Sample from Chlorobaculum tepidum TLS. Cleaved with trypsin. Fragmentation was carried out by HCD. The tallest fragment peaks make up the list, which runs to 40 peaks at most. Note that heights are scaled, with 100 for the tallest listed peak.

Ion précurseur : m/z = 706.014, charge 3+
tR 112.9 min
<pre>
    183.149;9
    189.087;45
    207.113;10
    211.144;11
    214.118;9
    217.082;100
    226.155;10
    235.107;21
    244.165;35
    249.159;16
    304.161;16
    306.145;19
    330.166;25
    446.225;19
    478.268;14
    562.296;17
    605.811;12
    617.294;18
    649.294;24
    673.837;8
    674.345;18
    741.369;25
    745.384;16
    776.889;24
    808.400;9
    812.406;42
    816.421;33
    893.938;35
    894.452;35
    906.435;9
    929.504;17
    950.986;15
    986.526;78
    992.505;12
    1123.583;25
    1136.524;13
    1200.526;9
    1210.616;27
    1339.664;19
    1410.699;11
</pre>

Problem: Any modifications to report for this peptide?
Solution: Nope.

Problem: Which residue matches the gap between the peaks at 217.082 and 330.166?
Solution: The distance between the peaks is 113.084, which fits the residue mass of leucine or isoleucine (L/I), 113.084.

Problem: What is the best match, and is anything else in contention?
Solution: SELYAAAAESHGLAALQEER 0.99

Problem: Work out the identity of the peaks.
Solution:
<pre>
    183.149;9 unknown
    189.087;45 a(2)
    207.113;10 int. YA-CO
    211.144;11 unknown
    214.118;9 int. AAA
    217.082;100 b(2)
    226.155;10 unknown
    235.107;21 int. YA
    244.165;35 unknown
    249.159;16 unknown
    304.161;16 y(2)
    306.145;19 int. YAA
    330.166;25 b(3)
    446.225;19 unknown
    478.268;14 unknown
    562.296;17 y(10)²⁺
    605.811;12 y(11)²⁺
    617.294;18 b(6)-H2O
    649.294;24 unknown
    673.837;8 unknown
    674.345;18 y(5)
    741.369;25 y(14)²⁺
    745.384;16 y(6)
    776.889;24 y(15)²⁺
    808.400;9 unknown
    812.406;42 y(16)²⁺
    816.421;33 y(7)
    893.938;35 y(17)²⁺
    894.452;35 unknown
    906.435;9 unknown
    929.504;17 y(8)
    950.986;15 unknown
    986.526;78 y(9)
    992.505;12 unknown
    1123.583;25 y(10)
    1136.524;13 unknown
    1200.526;9 unknown
    1210.616;27 y(11)
    1339.664;19 y(12)
    1410.699;11 y(13)
</pre>

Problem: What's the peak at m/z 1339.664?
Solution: The ion observed at m/z 1339.664 is y(12). It represents the last 12 residues (ESHGLAALQEER), charge 1+.

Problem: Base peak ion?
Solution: The signal at m/z 217.082 is annotated b(2): the first 2 residues (SE), charge 1+.